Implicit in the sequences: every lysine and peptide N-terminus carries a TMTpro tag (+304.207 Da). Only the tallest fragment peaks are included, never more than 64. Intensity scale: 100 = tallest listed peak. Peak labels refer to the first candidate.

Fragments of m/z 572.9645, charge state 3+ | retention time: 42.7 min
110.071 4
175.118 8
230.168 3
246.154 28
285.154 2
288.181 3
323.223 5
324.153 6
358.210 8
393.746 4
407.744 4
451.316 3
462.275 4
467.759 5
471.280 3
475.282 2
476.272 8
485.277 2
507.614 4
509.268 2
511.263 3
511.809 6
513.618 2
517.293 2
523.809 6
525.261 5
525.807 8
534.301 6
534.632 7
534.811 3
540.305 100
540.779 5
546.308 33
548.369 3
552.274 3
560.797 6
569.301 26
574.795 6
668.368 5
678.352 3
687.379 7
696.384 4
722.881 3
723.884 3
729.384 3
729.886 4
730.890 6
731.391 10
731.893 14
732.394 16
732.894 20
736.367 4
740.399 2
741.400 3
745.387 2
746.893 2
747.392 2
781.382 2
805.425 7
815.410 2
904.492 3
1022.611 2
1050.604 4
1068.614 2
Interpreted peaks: 110.071 -> imm H; 175.118 -> y(1); 246.154 -> y(2); 285.154 -> y(5)(2+); 288.181 -> b(2)(2+); 324.153 -> internal PPE; 358.210 -> b(4)-H3PO4(2+); 407.744 -> b(5)-H3PO4(2+); 476.272 -> b(6)-H3PO4(2+); 525.261 -> b(6)(2+); 525.807 -> b(7)-H3PO4(2+); 540.305 -> precursor-H3PO4(3+); 552.274 -> y(5)-NH3; 569.301 -> y(5); 574.795 -> b(7)(2+); 668.368 -> y(6); 687.379 -> b(10)-H3PO4(2+); 736.367 -> b(10)(2+); 805.425 -> y(7); 904.492 -> y(8); 1050.604 -> b(7)-H3PO4
Interpretation: NRAS[Phospho]VHVPPEAR (confidence 95%)
Mods: phosphorylation on S4
Molecular formula: C64[13C]7H119N22[15N]2O23P
Calculated mass: 1715.8793 Da
Error: -4.4 ppm
Intensity explained: 52%
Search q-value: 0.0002
Measured neutral mass: 1715.872 Da

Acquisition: Sample details: fraction: 5. Peptides were produced with trypsin as the protease. The technique used to fragment the peptides was HCD.